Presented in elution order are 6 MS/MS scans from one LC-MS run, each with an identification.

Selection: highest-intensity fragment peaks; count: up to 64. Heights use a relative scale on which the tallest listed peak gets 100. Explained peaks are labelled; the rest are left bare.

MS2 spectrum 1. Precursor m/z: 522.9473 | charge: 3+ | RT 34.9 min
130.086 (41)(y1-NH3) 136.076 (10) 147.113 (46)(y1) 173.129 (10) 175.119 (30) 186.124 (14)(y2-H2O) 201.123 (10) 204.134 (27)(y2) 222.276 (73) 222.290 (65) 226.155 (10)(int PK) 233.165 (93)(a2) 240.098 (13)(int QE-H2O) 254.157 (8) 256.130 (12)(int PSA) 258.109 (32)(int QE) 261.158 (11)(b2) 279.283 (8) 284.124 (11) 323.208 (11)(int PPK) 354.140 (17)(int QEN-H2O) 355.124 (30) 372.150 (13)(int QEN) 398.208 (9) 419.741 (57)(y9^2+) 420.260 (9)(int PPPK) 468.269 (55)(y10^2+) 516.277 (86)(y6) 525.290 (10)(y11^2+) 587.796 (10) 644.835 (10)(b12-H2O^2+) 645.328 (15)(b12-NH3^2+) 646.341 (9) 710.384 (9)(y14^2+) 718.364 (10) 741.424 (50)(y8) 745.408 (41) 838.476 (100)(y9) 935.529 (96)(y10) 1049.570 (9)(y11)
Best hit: FIQENPPPKPSAGGK, probability 0.99
Cleavages seen: 9 of 14
Observed mass: 1565.820 Da

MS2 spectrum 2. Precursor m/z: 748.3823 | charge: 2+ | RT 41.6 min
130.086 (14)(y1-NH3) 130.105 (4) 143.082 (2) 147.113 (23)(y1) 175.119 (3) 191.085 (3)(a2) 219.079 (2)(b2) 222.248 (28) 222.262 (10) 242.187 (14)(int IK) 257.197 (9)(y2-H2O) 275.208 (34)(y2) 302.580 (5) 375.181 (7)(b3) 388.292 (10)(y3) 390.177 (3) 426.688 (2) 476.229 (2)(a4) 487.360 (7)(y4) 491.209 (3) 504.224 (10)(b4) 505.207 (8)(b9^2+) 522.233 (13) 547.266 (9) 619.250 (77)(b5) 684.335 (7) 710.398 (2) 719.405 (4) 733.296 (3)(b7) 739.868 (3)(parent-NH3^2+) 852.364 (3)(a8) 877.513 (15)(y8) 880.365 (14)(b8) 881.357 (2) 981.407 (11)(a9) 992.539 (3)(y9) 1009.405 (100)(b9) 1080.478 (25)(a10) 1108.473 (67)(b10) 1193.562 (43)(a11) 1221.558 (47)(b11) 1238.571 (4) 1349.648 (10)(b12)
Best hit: SMREDGGFEVIKK, probability 0.99
Cleavages seen: 10 of 12
Observed mass: 1494.750 Da

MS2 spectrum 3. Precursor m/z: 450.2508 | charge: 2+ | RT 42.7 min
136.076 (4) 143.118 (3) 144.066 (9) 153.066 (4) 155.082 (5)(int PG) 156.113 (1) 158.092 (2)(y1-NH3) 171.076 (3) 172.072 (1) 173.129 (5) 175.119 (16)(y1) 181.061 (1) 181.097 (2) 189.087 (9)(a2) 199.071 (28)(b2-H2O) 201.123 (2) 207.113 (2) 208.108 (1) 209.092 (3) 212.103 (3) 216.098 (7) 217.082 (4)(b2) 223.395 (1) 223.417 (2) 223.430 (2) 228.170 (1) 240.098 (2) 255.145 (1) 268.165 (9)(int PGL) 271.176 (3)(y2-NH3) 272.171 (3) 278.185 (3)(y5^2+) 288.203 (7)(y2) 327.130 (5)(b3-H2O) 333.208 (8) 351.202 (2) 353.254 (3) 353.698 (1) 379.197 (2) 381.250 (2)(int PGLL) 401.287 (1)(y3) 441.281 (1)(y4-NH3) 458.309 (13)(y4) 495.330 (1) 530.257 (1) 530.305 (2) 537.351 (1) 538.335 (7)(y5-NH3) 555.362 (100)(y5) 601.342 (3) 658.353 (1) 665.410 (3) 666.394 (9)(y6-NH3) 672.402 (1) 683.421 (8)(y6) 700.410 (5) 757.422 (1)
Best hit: DTQPGLLR, probability 0.99
Cleavages seen: 6 of 7
Observed mass: 898.487 Da

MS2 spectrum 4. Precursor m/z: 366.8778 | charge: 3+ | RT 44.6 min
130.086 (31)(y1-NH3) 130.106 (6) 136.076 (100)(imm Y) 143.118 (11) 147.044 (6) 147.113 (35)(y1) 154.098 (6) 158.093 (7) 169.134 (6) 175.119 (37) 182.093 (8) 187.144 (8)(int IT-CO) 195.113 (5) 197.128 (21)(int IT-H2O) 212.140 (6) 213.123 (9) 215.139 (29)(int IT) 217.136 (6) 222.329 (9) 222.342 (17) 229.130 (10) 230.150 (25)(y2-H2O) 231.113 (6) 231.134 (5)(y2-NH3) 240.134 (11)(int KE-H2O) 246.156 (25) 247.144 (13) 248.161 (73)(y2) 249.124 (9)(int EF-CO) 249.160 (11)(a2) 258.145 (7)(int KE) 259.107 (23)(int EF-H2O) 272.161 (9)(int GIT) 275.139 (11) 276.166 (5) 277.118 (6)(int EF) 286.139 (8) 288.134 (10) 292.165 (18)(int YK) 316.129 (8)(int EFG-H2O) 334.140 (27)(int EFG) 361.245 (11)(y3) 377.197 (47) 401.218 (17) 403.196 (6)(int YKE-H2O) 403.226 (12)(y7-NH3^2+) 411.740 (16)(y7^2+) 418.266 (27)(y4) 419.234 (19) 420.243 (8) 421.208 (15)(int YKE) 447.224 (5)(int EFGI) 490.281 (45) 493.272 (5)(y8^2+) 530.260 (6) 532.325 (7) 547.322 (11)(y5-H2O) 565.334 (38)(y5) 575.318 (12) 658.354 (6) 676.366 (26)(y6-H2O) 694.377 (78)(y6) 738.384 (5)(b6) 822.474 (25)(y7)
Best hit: IYKEFGITK, probability 0.99
Cleavages seen: 8 of 8
Observed mass: 1097.612 Da

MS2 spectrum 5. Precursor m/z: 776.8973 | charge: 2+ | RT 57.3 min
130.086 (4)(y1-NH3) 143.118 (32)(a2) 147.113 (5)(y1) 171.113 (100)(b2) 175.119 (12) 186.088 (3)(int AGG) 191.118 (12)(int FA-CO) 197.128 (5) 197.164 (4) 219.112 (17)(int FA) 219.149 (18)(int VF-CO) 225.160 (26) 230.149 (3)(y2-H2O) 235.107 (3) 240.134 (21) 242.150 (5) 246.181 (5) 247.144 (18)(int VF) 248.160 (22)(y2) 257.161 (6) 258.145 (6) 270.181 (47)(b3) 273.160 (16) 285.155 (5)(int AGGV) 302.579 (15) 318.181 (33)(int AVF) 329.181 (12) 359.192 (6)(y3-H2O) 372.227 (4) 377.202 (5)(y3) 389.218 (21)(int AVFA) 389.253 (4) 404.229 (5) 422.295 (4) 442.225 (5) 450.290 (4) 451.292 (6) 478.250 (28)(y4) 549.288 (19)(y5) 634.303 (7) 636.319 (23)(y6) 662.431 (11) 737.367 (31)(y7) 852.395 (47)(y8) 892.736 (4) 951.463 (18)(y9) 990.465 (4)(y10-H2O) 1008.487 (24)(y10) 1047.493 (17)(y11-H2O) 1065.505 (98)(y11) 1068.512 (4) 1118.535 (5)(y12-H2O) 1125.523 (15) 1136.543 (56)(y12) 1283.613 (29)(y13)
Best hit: VAVFAGGVDTSATETK, probability 0.99
Cleavages seen: 14 of 15
Observed mass: 1551.780 Da

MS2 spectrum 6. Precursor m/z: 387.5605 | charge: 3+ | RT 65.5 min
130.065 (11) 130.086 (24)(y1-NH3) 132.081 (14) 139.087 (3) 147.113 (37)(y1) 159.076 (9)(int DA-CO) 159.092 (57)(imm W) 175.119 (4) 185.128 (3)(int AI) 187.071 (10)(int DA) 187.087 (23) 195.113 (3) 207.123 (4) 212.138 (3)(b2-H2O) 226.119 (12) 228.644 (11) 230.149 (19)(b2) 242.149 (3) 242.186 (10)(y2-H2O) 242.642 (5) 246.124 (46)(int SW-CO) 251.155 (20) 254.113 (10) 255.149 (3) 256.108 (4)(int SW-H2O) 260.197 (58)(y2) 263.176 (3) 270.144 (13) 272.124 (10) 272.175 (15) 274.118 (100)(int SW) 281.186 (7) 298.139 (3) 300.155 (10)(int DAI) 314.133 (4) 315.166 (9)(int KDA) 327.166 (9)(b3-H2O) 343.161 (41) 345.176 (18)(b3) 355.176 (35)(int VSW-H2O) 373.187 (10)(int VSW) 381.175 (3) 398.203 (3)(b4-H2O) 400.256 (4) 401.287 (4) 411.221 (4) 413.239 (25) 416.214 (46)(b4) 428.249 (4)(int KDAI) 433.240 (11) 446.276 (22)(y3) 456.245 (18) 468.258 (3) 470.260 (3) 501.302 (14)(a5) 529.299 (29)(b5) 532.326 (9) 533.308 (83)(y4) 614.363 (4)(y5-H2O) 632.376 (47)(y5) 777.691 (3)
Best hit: TKDAIVSWIK, probability 0.99
Cleavages seen: 8 of 9
Observed mass: 1159.660 Da

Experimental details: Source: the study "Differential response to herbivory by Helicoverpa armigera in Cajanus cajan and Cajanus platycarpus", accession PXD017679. Species of origin: Cajanus cajan. Leaf proteomes of pod borer susceptible Cajanus cajan and resistant wild relative Cajanus platycarpus are compared after Helicoverpa armigera herbivory. The design likely includes control and herbivore-fed leaves at time points such as 96 h. The sample: material: leaf. The proteins were cleaved with trypsin. Spectra from Q Exactive HF.